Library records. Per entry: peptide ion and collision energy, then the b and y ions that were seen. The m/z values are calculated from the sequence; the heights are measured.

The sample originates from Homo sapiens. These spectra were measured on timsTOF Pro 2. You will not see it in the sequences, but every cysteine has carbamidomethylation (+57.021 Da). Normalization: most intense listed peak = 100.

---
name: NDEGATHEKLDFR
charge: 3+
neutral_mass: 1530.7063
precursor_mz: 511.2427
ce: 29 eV
mass_to_charge: [651.8255, 322.1874, 472.7511, 523.2749, 1173.6011, 587.3042, 437.2143, 678.3933, 944.4948, 550.2984, 807.4359]
h: [100, 83, 55, 53, 53, 40, 38, 36, 33, 10, 10]
label: ["y11^2+", "y2", "y7^2+", "y8^2+", "y10", "y10^2+", "y3", "y5", "y7", "y4", "y6"]

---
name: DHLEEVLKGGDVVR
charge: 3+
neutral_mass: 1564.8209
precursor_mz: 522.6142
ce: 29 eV
mass_to_charge: [602.3256, 366.1772, 730.4206, 600.8328, 471.7902, 696.3619, 545.3042, 365.7140, 657.3748, 373.2558, 723.3308, 624.2624, 253.0931, 536.3115, 539.7800, 597.2935, 488.2827, 495.2198, 843.5047]
h: [100, 32, 23, 23, 22, 20, 19, 18, 17, 16, 13, 12, 11, 8, 8, 7, 7, 6, 6]
label: ["y6", "b3", "y7", "y11^2+", "y9^2+", "b13^2+", "y5", "y7^2+", "y12^2+", "y3", "b6", "b5", "b2", "y10^2+", "b10^2+", "b11^2+", "y4", "b4", "y8"]

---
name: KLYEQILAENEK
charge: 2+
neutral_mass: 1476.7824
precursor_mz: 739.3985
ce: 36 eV
mass_to_charge: [944.5048, 1073.5474, 519.2409, 1349.6947, 703.3621, 534.2922, 1088.5986, 816.4462, 1236.6107, 390.1983, 888.5189, 775.4349, 590.2780, 662.3508]
h: [100, 96, 94, 85, 84, 65, 63, 47, 47, 32, 29, 19, 16, 13]
label: ["y8", "y9", "y4", "y11", "y6", "b4", "b9", "y7", "y10", "y3", "b7", "b6", "y5", "b5"]

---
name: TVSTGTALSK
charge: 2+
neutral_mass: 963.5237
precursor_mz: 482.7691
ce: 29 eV
mass_to_charge: [677.3828, 347.2289, 519.3137, 418.2660, 576.3351, 764.4149]
h: [100, 79, 60, 58, 51, 49]
label: ["y7", "y3", "y5", "y4", "y6", "y8"]